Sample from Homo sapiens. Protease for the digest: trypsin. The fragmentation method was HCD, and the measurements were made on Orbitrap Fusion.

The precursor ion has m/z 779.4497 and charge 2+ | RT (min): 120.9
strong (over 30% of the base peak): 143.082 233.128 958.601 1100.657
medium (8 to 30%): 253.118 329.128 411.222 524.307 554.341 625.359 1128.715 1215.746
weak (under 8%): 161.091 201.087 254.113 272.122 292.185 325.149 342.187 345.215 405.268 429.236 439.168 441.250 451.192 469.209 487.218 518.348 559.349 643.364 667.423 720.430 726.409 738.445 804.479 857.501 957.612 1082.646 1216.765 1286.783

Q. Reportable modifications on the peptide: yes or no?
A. The answer is yes: a heavy SILAC label on K15.

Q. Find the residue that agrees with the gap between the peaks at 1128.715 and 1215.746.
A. Delta = 87.031; match: serine (S) (residue mass 87.032).

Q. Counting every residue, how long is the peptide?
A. A total of 15 residues.

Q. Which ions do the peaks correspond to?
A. 292.185 y2, 405.268 y3, 518.348 y4, 958.601 y8, 1128.715 y10, 1215.746 y11, 1286.783 y12, 201.087 b2, 272.122 b3, 487.218 b6, 254.113 b3-18, 325.149 b4-18, 469.209 b6-18, 342.187 int(PLM), 441.250 int(PLMV), 554.341 int(PLMVI), 667.423 int(PLMVII)

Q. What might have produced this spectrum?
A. EAAASGLPLMVIIHK(+8.01)
Est. probability: 99%

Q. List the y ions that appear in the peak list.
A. y2, y3, y4, y8, y10, y11 and y12.

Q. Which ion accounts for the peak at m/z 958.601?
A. The ion y8 accounts for m/z 958.601: the last 8 residues (PLMVIIHK), charge 1+.

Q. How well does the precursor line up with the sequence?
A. A theoretical m/z of 779.4493 puts the error at +0.6 ppm.

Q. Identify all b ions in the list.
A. b2, b3 and b6.